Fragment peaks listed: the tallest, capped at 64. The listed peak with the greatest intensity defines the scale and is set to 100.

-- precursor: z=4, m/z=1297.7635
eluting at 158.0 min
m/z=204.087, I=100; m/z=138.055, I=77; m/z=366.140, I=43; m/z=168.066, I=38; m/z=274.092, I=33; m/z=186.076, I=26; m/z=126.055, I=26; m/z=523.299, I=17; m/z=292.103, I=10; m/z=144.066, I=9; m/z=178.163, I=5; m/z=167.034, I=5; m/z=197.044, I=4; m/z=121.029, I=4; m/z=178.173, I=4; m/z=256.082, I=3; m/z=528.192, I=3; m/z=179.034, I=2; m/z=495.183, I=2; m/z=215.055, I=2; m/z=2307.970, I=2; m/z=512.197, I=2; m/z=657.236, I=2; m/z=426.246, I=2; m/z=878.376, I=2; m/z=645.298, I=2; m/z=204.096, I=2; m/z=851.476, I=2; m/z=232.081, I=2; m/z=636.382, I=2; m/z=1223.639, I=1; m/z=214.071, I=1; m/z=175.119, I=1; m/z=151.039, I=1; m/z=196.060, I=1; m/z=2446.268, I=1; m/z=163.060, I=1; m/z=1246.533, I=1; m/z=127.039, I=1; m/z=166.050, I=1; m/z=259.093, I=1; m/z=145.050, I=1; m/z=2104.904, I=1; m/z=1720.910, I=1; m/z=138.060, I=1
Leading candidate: no peptide assigned

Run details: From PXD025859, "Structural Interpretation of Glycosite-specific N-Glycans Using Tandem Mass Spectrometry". Proteins reduced (DTT), alkylated (iodoacetamide), trypsin digested twice, desalted on C18/HLB; intact glycopeptides enriched by Oasis MAX and/or ZIC-HILIC in different orders; some treated with exoglycosidases; LC-MS/MS on Orbitrap Fusion Lumos with stepped collision energy. For digestion, trypsin was used. Fragmentation: HCD; instrument: Orbitrap Fusion Lumos.